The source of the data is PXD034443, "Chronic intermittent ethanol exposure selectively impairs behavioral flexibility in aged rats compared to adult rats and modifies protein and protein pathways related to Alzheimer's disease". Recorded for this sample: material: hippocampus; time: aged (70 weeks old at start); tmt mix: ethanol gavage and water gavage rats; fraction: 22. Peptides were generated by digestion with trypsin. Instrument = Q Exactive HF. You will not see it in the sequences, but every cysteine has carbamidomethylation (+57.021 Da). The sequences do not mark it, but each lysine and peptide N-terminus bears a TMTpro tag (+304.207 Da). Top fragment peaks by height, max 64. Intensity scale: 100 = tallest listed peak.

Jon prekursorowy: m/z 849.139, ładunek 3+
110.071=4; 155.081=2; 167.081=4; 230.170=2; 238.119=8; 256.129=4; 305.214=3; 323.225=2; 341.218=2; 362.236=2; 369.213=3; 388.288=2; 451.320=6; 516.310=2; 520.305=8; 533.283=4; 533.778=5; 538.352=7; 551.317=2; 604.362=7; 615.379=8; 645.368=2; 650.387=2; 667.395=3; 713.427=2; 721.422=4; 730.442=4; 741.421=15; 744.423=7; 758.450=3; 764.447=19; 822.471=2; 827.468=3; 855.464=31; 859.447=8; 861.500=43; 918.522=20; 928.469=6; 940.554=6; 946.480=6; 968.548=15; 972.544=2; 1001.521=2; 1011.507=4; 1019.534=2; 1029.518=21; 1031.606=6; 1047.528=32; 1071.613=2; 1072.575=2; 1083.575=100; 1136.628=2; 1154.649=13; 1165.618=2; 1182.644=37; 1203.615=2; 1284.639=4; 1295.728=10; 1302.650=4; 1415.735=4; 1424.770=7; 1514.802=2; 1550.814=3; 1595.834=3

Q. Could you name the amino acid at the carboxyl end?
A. Lysine, written K.

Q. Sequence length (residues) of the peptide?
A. Length: 20 residues.

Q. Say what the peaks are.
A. int(PG) = 155.081; int(PSA-H2O) = 238.119; int(PSA) = 256.129; whole tag = 305.214; b1+ = 362.236; int(PSAL) = 369.213; y1+ = 451.320; b3+ = 516.310; y2+ = 538.352; b4+ = 615.379; y3+ = 667.395; b5+ = 744.423; y4+ = 764.447; b6+ = 859.447; y5+ = 861.500; y6+ = 918.522; b7-H2O+ = 928.469; b7+ = 946.480; a8+ = 1019.534; b8-H2O+ = 1029.518; y7+ = 1031.606; b8+ = 1047.528; y19-H2O++ = 1083.575; b11-H2O+ = 1284.639; b11+ = 1302.650; b12+ = 1415.735; b13+ = 1514.802

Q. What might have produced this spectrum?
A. GPGVEDSTPSALVIGPPESK (confidence 99%)
Likely co-fragmented peptide: VM(ox)VATQQEMMDAQLTLQQR, charge 3, m/z 847.76; its peaks: b2+ = 551.317; y5+ = 645.368; b3+ = 650.387; b4+ = 721.422; y6+ = 758.450; b5+ = 822.471; y9+ = 1072.575; y10+ = 1203.615